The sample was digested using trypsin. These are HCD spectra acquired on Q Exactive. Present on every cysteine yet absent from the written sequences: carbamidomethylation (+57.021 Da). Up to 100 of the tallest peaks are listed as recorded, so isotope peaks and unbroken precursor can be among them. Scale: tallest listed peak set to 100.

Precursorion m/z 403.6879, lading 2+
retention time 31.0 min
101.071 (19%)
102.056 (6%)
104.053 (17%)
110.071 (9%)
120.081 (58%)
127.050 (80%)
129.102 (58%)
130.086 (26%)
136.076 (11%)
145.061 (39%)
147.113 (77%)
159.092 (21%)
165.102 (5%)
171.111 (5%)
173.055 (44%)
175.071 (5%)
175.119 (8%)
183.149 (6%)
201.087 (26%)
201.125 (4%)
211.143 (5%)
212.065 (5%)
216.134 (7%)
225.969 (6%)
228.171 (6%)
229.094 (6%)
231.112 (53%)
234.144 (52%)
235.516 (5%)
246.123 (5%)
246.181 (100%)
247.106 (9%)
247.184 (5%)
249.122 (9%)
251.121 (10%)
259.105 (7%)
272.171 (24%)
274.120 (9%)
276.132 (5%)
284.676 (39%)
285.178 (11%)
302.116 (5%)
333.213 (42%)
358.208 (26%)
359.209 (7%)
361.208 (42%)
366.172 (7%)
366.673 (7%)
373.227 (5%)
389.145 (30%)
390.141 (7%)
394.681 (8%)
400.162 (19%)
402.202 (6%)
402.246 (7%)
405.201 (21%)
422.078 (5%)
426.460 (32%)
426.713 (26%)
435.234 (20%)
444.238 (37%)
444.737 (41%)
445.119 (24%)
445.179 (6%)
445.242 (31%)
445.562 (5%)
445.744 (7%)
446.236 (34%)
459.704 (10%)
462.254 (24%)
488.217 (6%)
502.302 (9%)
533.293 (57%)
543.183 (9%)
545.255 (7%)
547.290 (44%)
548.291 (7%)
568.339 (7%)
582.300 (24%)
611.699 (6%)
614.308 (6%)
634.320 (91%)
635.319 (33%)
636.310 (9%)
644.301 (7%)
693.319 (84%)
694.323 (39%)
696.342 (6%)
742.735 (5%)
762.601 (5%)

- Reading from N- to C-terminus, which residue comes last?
  Lysine (K)

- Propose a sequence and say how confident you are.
  GDSWDVK
How sure: 99%
Other possibilities: none found

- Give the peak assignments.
  129.102 y1-H2O
130.086 y1-NH3
145.061 a2
147.113 y1
159.092 W immonium
173.055 b2
228.171 y2-H2O
246.181 y2
247.184 y2 M+1
361.208 y3
366.172 y6-H2O++
366.673 y6-H2O++ M+1
389.145 int(DSW)
394.681 p-H2O++
488.217 int(SWDV)
543.183 b5-H2O
547.290 y4
548.291 y4 M+1
634.320 y5
635.319 y5 M+1

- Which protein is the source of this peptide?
  Pancreatic adenocarcinoma up-regulated factor (ZG16B, Q96DA0), residues 58 to 64.

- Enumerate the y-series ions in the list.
  y1, y2, y3, y4 and y5.

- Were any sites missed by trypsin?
  There are none.